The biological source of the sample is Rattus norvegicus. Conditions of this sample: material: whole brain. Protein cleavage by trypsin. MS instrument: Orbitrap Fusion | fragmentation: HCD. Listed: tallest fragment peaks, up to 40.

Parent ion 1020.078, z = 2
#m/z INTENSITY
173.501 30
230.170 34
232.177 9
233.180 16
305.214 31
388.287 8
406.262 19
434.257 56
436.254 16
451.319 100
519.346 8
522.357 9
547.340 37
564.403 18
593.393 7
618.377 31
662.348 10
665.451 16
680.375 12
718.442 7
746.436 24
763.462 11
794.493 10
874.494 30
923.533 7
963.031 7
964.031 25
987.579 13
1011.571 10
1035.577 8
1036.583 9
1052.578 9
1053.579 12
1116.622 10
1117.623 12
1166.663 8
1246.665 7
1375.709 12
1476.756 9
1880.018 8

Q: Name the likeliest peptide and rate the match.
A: (+304.21)-ELAQQIEEETIK(+304.21) (99%)

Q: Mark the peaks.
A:
ion	m/z
tag ion	305.214
a1	406.262
b1	434.257
y1	451.319
a2	519.346
b2	547.340
y2	564.403
b3	618.377
y3	665.451
a4	718.442
b4	746.436
y4	794.493
b5	874.494
y5	923.533
b6	987.579
prec-NH3^2	1011.571
y6	1052.578
y6 M+1	1053.579
b7	1116.622
b7 M+1	1117.623

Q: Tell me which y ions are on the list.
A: y1, y2, y3, y4, y5 and y6.

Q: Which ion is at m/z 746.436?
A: m/z: 746.436 | Ion: b4 | Description: the first 4 residues (ELAQ), charge 1+